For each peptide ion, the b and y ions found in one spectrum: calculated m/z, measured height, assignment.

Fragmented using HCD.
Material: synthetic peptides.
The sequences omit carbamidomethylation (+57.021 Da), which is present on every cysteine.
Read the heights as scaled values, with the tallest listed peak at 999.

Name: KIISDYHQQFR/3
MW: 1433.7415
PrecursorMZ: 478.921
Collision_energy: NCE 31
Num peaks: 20
175.119 150 y1
242.186 40 b2
322.187 70 y2
355.270 20 b3
358.185 300 y5(2+)
439.717 589 y6(2+)
450.246 170 y3
497.230 130 y7(2+)
540.747 579 y8(2+)
557.329 100 b5
578.305 509 y4
597.289 999 y9(2+)
653.831 380 y10(2+)
715.363 190 y5
720.393 40 b6
857.452 20 b7
878.427 80 y6
993.454 60 y7
1080.486 210 y8
1193.570 20 y9

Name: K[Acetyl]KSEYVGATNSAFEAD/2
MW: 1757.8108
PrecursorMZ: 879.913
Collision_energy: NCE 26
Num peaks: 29
134.045 300 y1
205.082 200 y2
299.208 210 b2
334.124 200 y3
481.193 320 y4
515.282 150 b4
552.230 40 y5
560.785 50 b10(2+)
604.301 260 b11(2+)
639.262 50 y6
639.820 240 b12(2+)
678.346 330 b5
713.354 300 b13(2+)
753.305 50 y7
777.414 999 b6
777.875 579 b14(2+)
813.394 340 b15(2+)
834.436 190 b7
854.353 150 y8
905.473 649 b8
982.411 290 y10
1006.520 310 b9
1081.480 150 y11
1120.563 230 b10
1207.595 200 b11
1244.543 50 y12
1278.632 749 b12
1425.701 460 b13
1554.743 50 b14

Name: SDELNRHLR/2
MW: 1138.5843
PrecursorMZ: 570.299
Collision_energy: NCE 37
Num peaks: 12
175.119 659 y1
203.066 280 b2
288.203 100 y2
332.109 200 b3
348.207 50 y5(2+)
404.749 180 y6(2+)
425.262 300 y3
426.702 50 b7(2+)
469.270 999 y7(2+)
715.337 130 b6
852.396 160 b7
965.480 140 b8

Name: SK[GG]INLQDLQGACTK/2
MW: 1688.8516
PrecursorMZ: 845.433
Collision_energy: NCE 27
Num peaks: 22
147.113 50 y1
248.160 80 y2
330.177 420 b2
408.191 250 y3
443.261 519 b3
479.228 90 y4
536.250 470 y5
557.304 90 b4
664.308 220 y6
670.388 200 b5
777.392 270 y7
798.447 80 b6
801.917 70 y13(2+)
892.419 440 y8
913.474 90 b7
1020.478 599 y9
1026.558 50 b8
1133.562 340 y10
1154.616 90 b9
1247.605 999 y11
1282.675 70 b11
1360.689 779 y12

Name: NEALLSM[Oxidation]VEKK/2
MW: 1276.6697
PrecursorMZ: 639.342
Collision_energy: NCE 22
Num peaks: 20
147.113 240 y1
244.093 869 b2
275.208 549 y2
315.130 999 b3
404.250 110 y3
425.739 20 y7(2+)
428.214 559 b4
482.281 50 y8(2+)
503.319 50 y4
517.799 639 y9(2+)
541.298 230 b5
582.321 190 y10(2+)
628.330 50 b6
650.354 130 y5
737.386 679 y6
850.470 759 y7
874.434 70 b8
963.554 470 y8
1003.477 240 b9
1034.591 490 y9